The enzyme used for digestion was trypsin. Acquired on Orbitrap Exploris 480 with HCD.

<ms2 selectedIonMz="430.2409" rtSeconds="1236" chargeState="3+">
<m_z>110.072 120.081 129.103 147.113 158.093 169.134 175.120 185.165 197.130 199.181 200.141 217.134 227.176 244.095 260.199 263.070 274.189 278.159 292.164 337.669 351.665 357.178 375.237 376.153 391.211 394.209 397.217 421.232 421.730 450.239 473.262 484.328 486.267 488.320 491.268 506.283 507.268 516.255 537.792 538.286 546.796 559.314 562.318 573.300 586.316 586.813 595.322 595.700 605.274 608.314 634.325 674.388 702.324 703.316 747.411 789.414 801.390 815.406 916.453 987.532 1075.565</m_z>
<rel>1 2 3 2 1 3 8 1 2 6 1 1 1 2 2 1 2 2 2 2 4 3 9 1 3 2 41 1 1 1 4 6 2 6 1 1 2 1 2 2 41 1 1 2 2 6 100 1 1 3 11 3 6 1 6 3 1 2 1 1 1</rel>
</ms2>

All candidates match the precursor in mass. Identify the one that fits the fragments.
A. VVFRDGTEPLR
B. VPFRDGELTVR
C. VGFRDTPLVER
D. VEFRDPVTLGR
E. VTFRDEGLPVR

B - VPFRDGELTVR. Count the b and y ions that match: 2 for A, 11 for B, 2 for C, 2 for D and 4 for E.

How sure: secure, 99%
Fragment annotation: 175.12 y1; 274.19 y2; 375.24 y3; 488.32 y4; 674.39 y6; 789.41 y7; 473.26 y8++; 546.80 y9++; 595.32 y10++; 397.22 y10+++; 197.13 b2; 801.39 b7; 158.09 y1-NH3; 1075.57 y9-NH3; 537.79 y9-H2O++; 538.29 y9-NH3++; 586.32 y10-H2O++; 586.81 y10-NH3++; 169.13 a2; 516.26 internal PFRD; 702.32 internal PFRDGE; 120.08 immonium F